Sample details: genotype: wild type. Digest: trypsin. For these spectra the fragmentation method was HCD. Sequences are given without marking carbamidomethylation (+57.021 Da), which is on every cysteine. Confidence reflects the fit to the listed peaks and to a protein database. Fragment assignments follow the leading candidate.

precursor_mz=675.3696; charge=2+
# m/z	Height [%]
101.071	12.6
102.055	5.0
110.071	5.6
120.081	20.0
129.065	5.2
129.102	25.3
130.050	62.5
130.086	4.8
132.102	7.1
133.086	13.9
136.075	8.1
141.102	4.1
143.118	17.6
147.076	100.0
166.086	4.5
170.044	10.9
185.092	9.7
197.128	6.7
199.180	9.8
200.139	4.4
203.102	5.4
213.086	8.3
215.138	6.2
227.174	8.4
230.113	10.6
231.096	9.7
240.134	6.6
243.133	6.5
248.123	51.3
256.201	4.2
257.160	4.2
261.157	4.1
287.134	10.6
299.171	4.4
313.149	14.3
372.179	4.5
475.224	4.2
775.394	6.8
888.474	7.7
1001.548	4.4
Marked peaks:
147.076	y(1)
248.123	y(2)
257.160	b(2)
775.394	b(6)
888.474	b(7)
129.065	y(1)-H2O
130.050	y(1)-NH3
230.113	y(2)-H2O
231.096	y(2)-NH3
240.134	b(2)-NH3
185.092	int. TT-H2O
197.128	int. LT-H2O
199.180	int. LL-CO
203.102	int. TT
215.138	int. LT
227.174	int. LL
243.133	int. LE
261.157	int. FL
101.071	immonium Q
102.055	immonium E
120.081	immonium F
Sequence: KQFLEELLTTQ
Match confidence: 99%
PTMs: none
Formula: C61H100N14O20
Calculated mass: 1348.7238 Da
Mass error: +0.6 ppm
Matched intensity: 69%
Bonds covered: 5 of 10
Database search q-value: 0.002
Measured neutral mass: 1348.725 Da
Termini: one end was not made by the enzyme
Order not shown by the fragments: K1-Q2, F3-E6, L8-T9